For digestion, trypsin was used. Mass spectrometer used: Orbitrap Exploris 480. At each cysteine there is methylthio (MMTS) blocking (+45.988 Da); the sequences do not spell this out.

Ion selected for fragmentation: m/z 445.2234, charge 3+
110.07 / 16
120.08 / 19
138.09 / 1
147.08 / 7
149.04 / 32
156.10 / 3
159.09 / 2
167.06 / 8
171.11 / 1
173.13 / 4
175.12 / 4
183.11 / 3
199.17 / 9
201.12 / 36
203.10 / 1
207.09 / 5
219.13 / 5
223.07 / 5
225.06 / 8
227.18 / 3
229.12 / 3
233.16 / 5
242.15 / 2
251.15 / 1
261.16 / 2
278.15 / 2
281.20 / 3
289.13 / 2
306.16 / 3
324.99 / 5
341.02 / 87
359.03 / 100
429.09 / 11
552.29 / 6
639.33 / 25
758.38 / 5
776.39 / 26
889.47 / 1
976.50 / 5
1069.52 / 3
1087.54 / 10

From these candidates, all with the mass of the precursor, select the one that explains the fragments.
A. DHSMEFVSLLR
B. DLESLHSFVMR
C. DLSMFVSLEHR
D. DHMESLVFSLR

It is B, DLESLHSFVMR.

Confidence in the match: firm, 99%
Annotated peaks: y1+ = 175.12, y2+ = 306.16, y4+ = 552.29, y5+ = 639.33, y6+ = 776.39, y7+ = 889.47, y8+ = 976.50, b2+ = 229.12, y2-NH3+ = 289.13, y6-H2O+ = 758.38, y9-H2O+ = 1087.54, a2+ = 201.12, imm H = 110.07, imm F = 120.08